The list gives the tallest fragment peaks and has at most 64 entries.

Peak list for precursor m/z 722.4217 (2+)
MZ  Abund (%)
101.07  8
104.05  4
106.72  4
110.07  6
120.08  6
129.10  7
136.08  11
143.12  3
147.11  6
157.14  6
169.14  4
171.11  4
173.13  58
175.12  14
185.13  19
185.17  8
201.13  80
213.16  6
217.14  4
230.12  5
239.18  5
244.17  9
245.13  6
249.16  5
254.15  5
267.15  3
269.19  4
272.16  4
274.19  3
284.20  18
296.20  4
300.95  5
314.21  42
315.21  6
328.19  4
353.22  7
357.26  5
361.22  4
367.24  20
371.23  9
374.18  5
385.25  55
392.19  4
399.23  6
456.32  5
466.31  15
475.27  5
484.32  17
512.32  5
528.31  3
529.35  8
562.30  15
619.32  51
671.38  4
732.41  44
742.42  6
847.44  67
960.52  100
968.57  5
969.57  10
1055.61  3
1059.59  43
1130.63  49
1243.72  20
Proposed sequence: TVIAVIDLGSNSVR [confident, 99%]
Modified residues: none
Theoretical neutral mass: 1442.8093 Da
Precursor error: +13.5 ppm
Fragment annotation:
int. AV-28: 143.12
int. IA-28: 157.14
int. AV: 171.11
a2: 173.13
y1: 175.12
int. IA: 185.13
int. VI-28: 185.17
b2: 201.13
int. VI: 213.16
y2: 274.19
int. VIA: 284.20
b3-18: 296.20
b3: 314.21
int. VID: 328.19
a4: 357.26
y3: 361.22
b4-18: 367.24
b4: 385.25
int. AVID: 399.23
a5: 456.32
b5-18: 466.31
y4: 475.27
b5: 484.32
y5: 562.30
y6: 619.32
y7: 732.41
y8: 847.44
y9: 960.52
b10: 969.57
y10: 1059.59
y11: 1130.63
y12: 1243.72

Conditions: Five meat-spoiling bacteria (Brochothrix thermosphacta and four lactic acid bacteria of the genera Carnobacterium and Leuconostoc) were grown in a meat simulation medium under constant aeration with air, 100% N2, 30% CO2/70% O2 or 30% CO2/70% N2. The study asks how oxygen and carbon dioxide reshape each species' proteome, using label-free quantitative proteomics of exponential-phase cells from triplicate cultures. Sample details: material: bacterial cells; medium: meat simulation medium; time: exponential growth phase. Proteolytic enzyme: trypsin. The instrument was Q Exactive HF-X, and the fragmentation method was HCD.